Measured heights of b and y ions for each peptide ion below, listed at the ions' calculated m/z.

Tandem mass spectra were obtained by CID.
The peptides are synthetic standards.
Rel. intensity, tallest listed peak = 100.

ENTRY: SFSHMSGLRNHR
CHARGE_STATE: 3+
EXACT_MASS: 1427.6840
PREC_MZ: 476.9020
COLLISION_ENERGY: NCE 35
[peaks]
	pk 175.119 4 <y1>
	pk 235.108 7 <b2>
	pk 322.140 2 <b3>
	pk 376.717 2 <y6^2+>
	pk 420.233 9 <y7^2+>
	pk 426.221 1 <y3>
	pk 459.199 13 <b4>
	pk 485.754 19 <y8^2+>
	pk 502.243 1 <b9^2+>
	pk 554.283 24 <y9^2+>
	pk 590.239 3 <b5>
	pk 597.799 100 <y10^2+>
	pk 627.793 9 <b11^2+>
	pk 671.333 2 <y11^2+>
//

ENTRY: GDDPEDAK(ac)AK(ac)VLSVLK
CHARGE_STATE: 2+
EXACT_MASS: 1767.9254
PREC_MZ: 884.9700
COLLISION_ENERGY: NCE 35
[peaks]
	pk 260.197 3 <y2>
	pk 359.265 5 <y3>
	pk 385.135 1 <b4>
	pk 446.297 30 <y4>
	pk 514.178 5 <b5>
	pk 559.381 22 <y5>
	pk 628.385 1 <y11^2+>
	pk 629.205 10 <b6>
	pk 658.450 28 <y6>
	pk 700.242 18 <b7>
	pk 741.432 100 <y13^2+>
	pk 755.375 1 <b14^2+>
	pk 798.946 19 <y14^2+>
	pk 811.917 2 <b15^2+>
	pk 828.555 29 <y7>
	pk 856.459 10 <y15^2+>
	pk 870.348 29 <b8>
	pk 899.592 44 <y8>
	pk 941.385 14 <b9>
	pk 1069.698 37 <y9>
	pk 1111.490 19 <b10>
	pk 1140.735 30 <y10>
	pk 1210.559 17 <b11>
	pk 1255.762 18 <y11>
	pk 1323.643 28 <b12>
	pk 1384.805 4 <y12>
	pk 1410.675 7 <b13>
	pk 1509.743 5 <b14>
	pk 1622.827 6 <b15>
//

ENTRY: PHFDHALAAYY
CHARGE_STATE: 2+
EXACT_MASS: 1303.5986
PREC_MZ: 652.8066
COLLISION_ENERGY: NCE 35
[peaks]
	pk 235.119 4 <b2>
	pk 345.145 16 <y2>
	pk 409.701 1 <b7^2+>
	pk 416.182 2 <y3>
	pk 445.219 9 <b8^2+>
	pk 462.217 2 <y8^2+>
	pk 480.738 39 <b9^2+>
	pk 487.219 3 <y4>
	pk 497.214 3 <b4>
	pk 535.751 3 <y9^2+>
	pk 562.270 100 <b10^2+>
	pk 600.303 4 <y5>
	pk 604.280 3 <y10^2+>
	pk 634.273 19 <b5>
	pk 705.310 4 <b6>
	pk 808.399 2 <y7>
	pk 818.394 11 <b7>
	pk 889.432 16 <b8>
	pk 960.469 31 <b9>
	pk 1070.494 3 <y9>
	pk 1123.532 3 <b10>
//

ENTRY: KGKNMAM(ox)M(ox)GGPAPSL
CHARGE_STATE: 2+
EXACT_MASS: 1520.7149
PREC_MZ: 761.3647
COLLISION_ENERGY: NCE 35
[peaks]
	pk 219.134 1 <y2>
	pk 314.219 2 <b3>
	pk 316.187 57 <y3>
	pk 387.224 2 <y4>
	pk 428.262 2 <b4>
	pk 484.277 9 <y5>
	pk 541.298 6 <y6>
	pk 559.302 7 <b5>
	pk 568.256 3 <b11^2+>
	pk 598.320 7 <y7>
	pk 603.775 47 <b12^2+>
	pk 630.339 12 <b6>
	pk 652.301 9 <b13^2+>
	pk 668.807 2 <y13^2+>
	pk 695.817 40 <b14^2+>
	pk 697.317 58 <y14^2+>
	pk 745.355 9 <y8>
	pk 777.375 5 <b7>
	pk 892.390 5 <y9>
	pk 924.410 7 <b8>
	pk 963.427 4 <y10>
	pk 981.431 7 <b9>
	pk 1038.453 13 <b10>
	pk 1094.468 2 <y11>
	pk 1135.506 3 <b11>
	pk 1206.543 100 <b12>
	pk 1208.511 6 <y12>
	pk 1336.606 2 <y13>
	pk 1393.627 5 <y14>
//

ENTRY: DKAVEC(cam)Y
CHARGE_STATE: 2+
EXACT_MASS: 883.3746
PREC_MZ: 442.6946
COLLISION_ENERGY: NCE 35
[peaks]
	pk 182.081 20 <y1>
	pk 244.129 9 <b2>
	pk 272.142 8 <b5^2+>
	pk 315.166 2 <b3>
	pk 342.112 28 <y2>
	pk 352.158 6 <b6^2+>
	pk 414.235 100 <b4>
	pk 471.154 93 <y3>
	pk 543.277 28 <b5>
	pk 570.223 4 <y4>
	pk 641.260 22 <y5>
	pk 703.308 38 <b6>
//